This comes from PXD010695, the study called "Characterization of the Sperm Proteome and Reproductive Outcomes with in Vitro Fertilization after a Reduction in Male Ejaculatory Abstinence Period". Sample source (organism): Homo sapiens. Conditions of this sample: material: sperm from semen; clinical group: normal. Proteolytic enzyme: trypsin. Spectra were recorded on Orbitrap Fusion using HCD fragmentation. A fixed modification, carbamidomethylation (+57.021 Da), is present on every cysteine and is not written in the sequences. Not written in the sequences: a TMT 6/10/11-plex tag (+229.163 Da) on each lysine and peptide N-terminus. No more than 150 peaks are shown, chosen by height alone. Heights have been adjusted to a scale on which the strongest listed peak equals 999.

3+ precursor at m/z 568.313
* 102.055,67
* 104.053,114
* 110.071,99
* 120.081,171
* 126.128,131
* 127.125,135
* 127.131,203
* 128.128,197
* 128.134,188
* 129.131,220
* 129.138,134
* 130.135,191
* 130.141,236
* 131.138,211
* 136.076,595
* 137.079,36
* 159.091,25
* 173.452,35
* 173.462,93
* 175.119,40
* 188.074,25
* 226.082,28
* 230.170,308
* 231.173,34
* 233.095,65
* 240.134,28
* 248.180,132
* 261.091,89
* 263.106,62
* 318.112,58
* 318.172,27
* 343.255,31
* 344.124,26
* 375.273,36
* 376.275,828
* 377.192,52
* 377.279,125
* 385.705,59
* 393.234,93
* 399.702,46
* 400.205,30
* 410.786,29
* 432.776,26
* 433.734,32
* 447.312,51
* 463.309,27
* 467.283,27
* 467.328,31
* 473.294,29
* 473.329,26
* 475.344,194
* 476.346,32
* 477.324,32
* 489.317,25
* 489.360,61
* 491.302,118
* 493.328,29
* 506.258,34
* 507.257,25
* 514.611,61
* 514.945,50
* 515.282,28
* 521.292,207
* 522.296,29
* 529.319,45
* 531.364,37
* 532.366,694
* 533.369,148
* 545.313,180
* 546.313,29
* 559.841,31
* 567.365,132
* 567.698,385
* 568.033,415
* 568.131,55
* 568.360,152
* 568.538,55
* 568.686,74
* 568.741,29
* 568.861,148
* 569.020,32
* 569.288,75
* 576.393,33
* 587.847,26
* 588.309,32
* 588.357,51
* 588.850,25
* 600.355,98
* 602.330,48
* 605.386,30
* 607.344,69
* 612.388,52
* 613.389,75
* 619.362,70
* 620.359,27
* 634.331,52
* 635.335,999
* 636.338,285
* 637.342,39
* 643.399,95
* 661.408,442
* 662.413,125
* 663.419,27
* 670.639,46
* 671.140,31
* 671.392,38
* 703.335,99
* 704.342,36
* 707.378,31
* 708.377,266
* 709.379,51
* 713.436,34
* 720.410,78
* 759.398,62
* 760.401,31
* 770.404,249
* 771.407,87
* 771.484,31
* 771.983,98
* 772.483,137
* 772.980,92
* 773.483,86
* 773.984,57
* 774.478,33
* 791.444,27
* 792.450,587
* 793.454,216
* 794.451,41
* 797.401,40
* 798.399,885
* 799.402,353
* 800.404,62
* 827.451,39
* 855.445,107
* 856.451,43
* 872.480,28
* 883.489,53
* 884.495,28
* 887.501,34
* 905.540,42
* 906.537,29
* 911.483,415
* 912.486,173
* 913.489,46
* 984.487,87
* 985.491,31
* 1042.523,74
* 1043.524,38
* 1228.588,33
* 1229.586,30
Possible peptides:
1. YQNYIMEGVK [99%]
Modified residues: only the fixed ones | Chemical formula: C72[13C]8H125N15[15N]2O21S | Monoisotopic mass: 1701.9166 Da | Intensity explained: 65% | Backbone bonds with an ion: 9 of 9 | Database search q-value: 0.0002 | Source protein: E3 ubiquitin-protein ligase RNF114 (RNF114, Q9Y508) | Taxon: Homo sapiens | Measured neutral mass: 1701.917 Da
Explained peaks: 102.06: immonium E, 104.05: immonium M, 126.13: reporter ion, 127.13: reporter ion, 127.13: reporter ion, 128.13: reporter ion, 128.13: reporter ion, 129.13: reporter ion, 129.14: reporter ion, 130.14: reporter ion, 130.14: reporter ion, 131.14: reporter ion, 136.08: immonium Y, 137.08: immonium Y iso1, 230.17: cleaved tag, 231.17: cleaved tag iso1, 233.10: int. ME-28, 261.09: int. ME, 318.11: int. MEG, 376.28: y1, 377.28: y1 iso1, 393.23: b1, 475.34: y2, 476.35: y2 iso1, 521.29: b2, 522.30: b2 iso1, 532.37: y3, 533.37: y3 iso1, 607.34: a3, 635.34: b3, 636.34: b3 iso1, 637.34: b3 iso2, 643.40: y4-18, 661.41: y4, 662.41: y4 iso1, 663.42: y4 iso2, 770.40: a4, 771.41: a4 iso1, 792.45: y5, 793.45: y5 iso1, 794.45: y5 iso2, 798.40: b4, 799.40: b4 iso1, 800.40: b4 iso2, 883.49: a5, 884.50: a5 iso1, 905.54: y6, 906.54: y6 iso1, 911.48: b5, 912.49: b5 iso1, 913.49: b5 iso2, 1042.52: b6, 1043.52: b6 iso1, 1228.59: b8, 1229.59: b8 iso1